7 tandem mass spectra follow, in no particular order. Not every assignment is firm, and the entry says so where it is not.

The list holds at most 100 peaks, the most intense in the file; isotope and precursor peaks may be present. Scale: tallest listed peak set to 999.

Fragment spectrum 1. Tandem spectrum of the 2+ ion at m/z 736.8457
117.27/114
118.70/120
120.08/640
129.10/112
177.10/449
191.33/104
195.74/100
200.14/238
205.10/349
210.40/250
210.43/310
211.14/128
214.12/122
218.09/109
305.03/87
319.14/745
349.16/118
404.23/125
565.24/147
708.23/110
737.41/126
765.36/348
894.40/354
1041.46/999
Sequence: GFNLFESLSEC[+71.0371]R
Estimated confidence: 0.90
Interpreted peaks:
| m/z | ion |
|---|---|
| 120.08 | F immonium |
| 177.10 | a2 |
| 205.10 | b2 |
| 319.14 | b3 |
| 349.16 | y2 |
| 565.24 | y4 |
| 765.36 | y6 |
| 894.40 | y7 |
| 1041.46 | y8 |

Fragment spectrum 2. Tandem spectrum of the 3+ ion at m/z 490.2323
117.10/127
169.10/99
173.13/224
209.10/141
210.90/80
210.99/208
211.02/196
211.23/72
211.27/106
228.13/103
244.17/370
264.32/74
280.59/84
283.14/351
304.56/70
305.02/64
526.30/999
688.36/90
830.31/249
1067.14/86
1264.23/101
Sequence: HAM[Oxidation]GTSDNIPANPK
Estimated confidence: 0.90
Modifications: oxidation on M3 | Precursor mass error: -1.7 ppm | Explained intensity: 59%
Interpreted peaks:
| m/z | ion |
|---|---|
| 169.10 | int PA |
| 209.10 | b2 |
| 228.13 | int NI |
| 244.17 | y2 |
| 283.14 | int PAN |
| 526.30 | y5 |
| 830.31 | b8 |

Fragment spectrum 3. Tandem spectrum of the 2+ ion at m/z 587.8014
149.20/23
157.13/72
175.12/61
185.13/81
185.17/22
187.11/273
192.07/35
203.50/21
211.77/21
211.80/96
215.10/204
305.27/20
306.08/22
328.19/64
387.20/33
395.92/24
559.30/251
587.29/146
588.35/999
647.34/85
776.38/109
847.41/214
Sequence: DVIAESPTGTGK
Estimated confidence: 0.90
Modifications: none | Precursor mass error: +0.4 ppm | Explained intensity: 38%
Interpreted peaks:
| m/z | ion |
|---|---|
| 157.13 | int IA-CO |
| 185.13 | int IA |
| 187.11 | a2 |
| 215.10 | b2 |
| 328.19 | b3 |
| 647.34 | y7 |
| 776.38 | y8 |
| 847.41 | y9 |

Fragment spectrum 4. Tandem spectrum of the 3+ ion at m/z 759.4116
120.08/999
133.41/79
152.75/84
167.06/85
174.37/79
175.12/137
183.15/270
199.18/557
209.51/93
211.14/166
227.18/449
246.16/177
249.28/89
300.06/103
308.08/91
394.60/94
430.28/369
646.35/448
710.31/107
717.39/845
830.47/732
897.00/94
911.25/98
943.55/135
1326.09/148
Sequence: IIATFEDGEFPLLLATDIAAR
Estimated confidence: 0.90
Modifications: none | Precursor mass error: +1.3 ppm | Explained intensity: 81%
Interpreted peaks:
| m/z | ion |
|---|---|
| 120.08 | F immonium |
| 175.12 | y1 |
| 183.15 | int PL-CO |
| 199.18 | a2 |
| 211.14 | int PL |
| 227.18 | b2 |
| 246.16 | y2 |
| 430.28 | y4 |
| 646.35 | y6 |
| 717.39 | y7 |
| 830.47 | y8 |
| 943.55 | y9 |

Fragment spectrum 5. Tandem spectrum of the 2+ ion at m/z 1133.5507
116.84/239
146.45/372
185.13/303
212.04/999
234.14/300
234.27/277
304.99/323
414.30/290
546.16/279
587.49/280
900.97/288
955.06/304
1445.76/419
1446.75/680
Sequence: AIEQM[Oxidation]TMPQLGESVTEGTISK
Estimated confidence: 0.30
Not ruled out: AIEQMTM[Oxidation]PQLGESVTEGTISK - 0.30
Interpreted peaks, assuming the first:
| m/z | ion |
|---|---|
| 185.13 | b2 |
| 234.14 | y2 |
| 1445.76 | y14 |

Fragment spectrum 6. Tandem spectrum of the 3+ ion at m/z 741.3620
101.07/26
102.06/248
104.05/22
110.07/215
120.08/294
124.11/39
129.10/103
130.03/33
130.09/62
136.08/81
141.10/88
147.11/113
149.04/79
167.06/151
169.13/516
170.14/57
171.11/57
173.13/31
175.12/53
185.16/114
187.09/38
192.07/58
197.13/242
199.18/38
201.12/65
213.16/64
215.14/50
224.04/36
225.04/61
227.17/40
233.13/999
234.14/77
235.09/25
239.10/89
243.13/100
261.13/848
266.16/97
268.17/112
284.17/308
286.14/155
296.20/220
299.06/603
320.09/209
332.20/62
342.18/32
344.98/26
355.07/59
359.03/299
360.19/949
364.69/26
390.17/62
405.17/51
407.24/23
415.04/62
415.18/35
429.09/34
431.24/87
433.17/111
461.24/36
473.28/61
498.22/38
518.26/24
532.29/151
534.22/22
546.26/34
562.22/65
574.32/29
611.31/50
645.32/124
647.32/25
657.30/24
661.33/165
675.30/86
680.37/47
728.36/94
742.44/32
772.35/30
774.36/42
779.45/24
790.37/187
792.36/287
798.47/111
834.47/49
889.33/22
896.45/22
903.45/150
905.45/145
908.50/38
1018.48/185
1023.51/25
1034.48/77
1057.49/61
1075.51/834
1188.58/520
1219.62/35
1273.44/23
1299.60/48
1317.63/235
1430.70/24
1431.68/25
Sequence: M[Oxidation]LVLGDM[Oxidation]LELGDLEETFHK
Estimated confidence: 0.99
Modifications: oxidation on M1 and oxidation on M7 | Precursor mass error: -0.2 ppm | Explained intensity: 71%
Interpreted peaks:
| m/z | ion |
|---|---|
| 102.06 | E immonium |
| 104.05 | M immonium |
| 110.07 | H immonium |
| 120.08 | F immonium |
| 129.10 | y1-H2O |
| 130.09 | y1-NH3 |
| 147.11 | y1 |
| 171.11 | int LG |
| 185.16 | int LV-CO |
| 197.13 | b2-CH4SO |
| 213.16 | int LV |
| 215.14 | int LE-CO |
| 233.13 | a2 |
| 234.14 | a2 M+1 |
| 243.13 | int LE |
| 261.13 | b2 |
| 266.16 | y2-H2O |
| 284.17 | y2 |
| 286.14 | int LGD |
| 296.20 | b3-CH4SO |
| 320.09 | int GDM[Oxidation] |
| 332.20 | a3 |
| 342.18 | b3-H2O |
| 360.19 | b3 |
| 390.17 | int M[Oxidation]LE |
| 415.18 | int ELGD |
| 431.24 | y3 |
| 433.17 | int LGDM[Oxidation] |
| 473.28 | b4 |
| 532.29 | y4 |
| 645.32 | b6 |
| 661.33 | y5 |
| 728.36 | b7-CH4SO |
| 772.35 | y6-H2O |
| 774.36 | b7-H2O |
| 790.37 | y6 |
| 792.36 | b7 |
| 903.45 | y7 |
| 905.45 | b8 |
| 1018.48 | y8 |
| 1034.48 | b9 |
| 1057.49 | y9-H2O |
| 1075.51 | y9 |
| 1188.58 | y10 |
| 1299.60 | y11-H2O |
| 1317.63 | y11 |
| 1430.70 | y12 |

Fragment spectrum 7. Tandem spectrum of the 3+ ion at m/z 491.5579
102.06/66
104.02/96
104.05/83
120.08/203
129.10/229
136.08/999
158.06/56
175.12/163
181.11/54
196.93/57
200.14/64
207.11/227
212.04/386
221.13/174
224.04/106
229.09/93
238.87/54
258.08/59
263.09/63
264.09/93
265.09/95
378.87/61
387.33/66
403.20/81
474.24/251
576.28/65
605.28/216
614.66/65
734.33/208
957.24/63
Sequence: SFNNIYEMANNR
Estimated confidence: 0.99
Modifications: none | Precursor mass error: +0.3 ppm | Explained intensity: 59%
Interpreted peaks:
| m/z | ion |
|---|---|
| 102.06 | E immonium |
| 104.05 | M immonium |
| 120.08 | F immonium |
| 136.08 | Y immonium |
| 175.12 | y1 |
| 207.11 | a2 |
| 229.09 | int NN |
| 403.20 | y3 |
| 474.24 | y4 |
| 576.28 | b5 |
| 605.28 | y5 |
| 734.33 | y6 |

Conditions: Taxon: Bacillus subtilis subsp. subtilis str. 168. Digestion protease: trypsin. Mass spectrometer used: Q Exactive.